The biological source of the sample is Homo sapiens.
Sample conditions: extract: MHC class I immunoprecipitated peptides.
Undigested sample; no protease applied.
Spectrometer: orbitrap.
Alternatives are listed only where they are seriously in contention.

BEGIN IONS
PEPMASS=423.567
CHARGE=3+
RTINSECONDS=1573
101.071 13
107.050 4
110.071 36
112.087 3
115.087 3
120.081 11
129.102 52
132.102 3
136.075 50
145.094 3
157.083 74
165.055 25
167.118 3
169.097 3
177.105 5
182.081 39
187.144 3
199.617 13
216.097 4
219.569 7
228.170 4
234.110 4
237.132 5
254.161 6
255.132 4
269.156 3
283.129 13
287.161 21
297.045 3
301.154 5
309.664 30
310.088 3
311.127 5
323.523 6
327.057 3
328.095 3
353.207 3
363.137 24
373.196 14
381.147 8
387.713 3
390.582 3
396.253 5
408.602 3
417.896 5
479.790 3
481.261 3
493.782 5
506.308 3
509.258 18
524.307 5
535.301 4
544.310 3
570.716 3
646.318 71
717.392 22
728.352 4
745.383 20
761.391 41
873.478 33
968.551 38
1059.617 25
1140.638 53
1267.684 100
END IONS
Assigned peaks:
* 182.081 = y1+ +Y
* 283.129 = y2+ +T
* 524.307 = y4+ +KI
* 509.258 = b4+
* 255.132 = b4++
* 646.318 = b5+ +H
* 745.383 = b6+ +V
* 373.196 = b6++
* 873.478 = b7+ +K
* 493.782 = b8++ +I
* 544.310 = b9++ +T
* 728.352 = b6-NH3+
* 968.551 = b8-H2O+
* 535.301 = b9-H2O++
* 353.207 = a3+
* 481.261 = a4+
* 717.392 = a6+
* 417.896 = p-NH3+++
* 101.071 = Q immonium
* 110.071 = H immonium
* 112.087 = R-NH3 immonium
* 136.075 = Y immonium
Peptide call: RSHQHVKITY [very strong]
Modified residues: none; Formula: C56H89N19O15; Explained intensity: 41%; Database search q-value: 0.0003; Protein match: Vitamin K-dependent gamma-carboxylase (GGCX, P38435); Stretches of unproven order: R1-Q4